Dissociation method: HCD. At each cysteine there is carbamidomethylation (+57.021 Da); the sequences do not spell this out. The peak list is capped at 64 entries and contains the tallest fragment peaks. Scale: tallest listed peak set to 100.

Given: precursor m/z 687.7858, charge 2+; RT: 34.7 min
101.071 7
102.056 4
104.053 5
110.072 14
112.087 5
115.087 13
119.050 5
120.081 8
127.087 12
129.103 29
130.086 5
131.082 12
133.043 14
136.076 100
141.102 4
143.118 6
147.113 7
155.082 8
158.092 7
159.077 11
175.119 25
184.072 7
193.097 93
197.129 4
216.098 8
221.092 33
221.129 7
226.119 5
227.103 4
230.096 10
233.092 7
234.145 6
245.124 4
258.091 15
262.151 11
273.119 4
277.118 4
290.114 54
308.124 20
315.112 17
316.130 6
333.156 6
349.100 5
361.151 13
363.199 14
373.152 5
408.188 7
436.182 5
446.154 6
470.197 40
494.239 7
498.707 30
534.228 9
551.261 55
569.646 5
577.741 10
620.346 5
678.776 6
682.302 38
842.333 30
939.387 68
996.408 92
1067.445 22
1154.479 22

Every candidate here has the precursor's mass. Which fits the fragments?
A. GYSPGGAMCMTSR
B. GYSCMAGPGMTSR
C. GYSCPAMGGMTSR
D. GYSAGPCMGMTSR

(D)
Matched b and y fragment ions: 10 for A, 11 for B, 11 for C and 18 for D.

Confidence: very strong, 99%
Peak annotations: imm. M (104.053), imm. R-NH3 (112.087), int GP-CO (127.087), int SA-CO (131.082), imm. C(cam) (133.043), imm. Y (136.076), int GP (155.082), y1-NH3 (158.092), int SA (159.077), y1 (175.119), a2 (193.097), int SAG (216.098), b2 (221.092), int AGP (226.119), int PC-CO (230.096), y2-NH3 (245.124), int PC (258.091), y2 (262.151), b3-H2O (290.114), b3 (308.124), int GPC (315.112), int CMG (349.100), b4-H2O (361.151), y3 (363.199), a5 (408.188), b5 (436.182), int GPCM (446.154), y8^2 (470.197), y4 (494.239), y9^2 (498.707), y10^2 (534.228), y5 (551.261), y11^2 (577.741), prec-H2O^2 (678.776), y6 (682.302), y7 (842.333), y8 (939.387), y9 (996.408), y10 (1067.445), y11 (1154.479)